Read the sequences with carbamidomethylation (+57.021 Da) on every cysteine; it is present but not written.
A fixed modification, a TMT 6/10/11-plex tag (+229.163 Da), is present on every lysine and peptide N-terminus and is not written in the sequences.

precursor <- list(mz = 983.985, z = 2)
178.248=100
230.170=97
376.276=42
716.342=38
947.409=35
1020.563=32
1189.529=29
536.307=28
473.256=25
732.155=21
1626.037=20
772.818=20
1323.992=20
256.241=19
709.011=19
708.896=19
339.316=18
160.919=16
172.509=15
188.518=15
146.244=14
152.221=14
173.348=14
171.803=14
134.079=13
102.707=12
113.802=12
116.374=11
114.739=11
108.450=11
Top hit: GGEQDCALEELCK, 0.99
Mods: only the fixed ones
Chemical formula: C75[13C]8H137N19[15N]2O29S2
Calculated monoisotopic mass: 1965.9542 Da
Matched intensity: 43%
Bond coverage: 6 of 12
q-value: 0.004
Species: Homo sapiens
Stretches of unproven order: G1-E3, Q4-D5, C6-A7, L8-E9, E10-L11
Fragment annotation: tag ion (230.170) | y1 (376.276) | b3 (473.256) | y2 (536.307) | b5 (716.342) | b7 (947.409) | y6 (1020.563) | b9 (1189.529)

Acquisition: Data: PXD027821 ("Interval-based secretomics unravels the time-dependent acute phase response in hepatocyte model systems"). The analysed material came from Homo sapiens. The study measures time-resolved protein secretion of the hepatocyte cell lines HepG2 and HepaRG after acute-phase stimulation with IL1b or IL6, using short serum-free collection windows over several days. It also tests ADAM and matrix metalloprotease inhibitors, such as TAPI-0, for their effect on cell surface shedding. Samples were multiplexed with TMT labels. Recorded for this sample: material: secretome (cell culture supernatant). The protease here was trypsin. The instrument used was Q Exactive.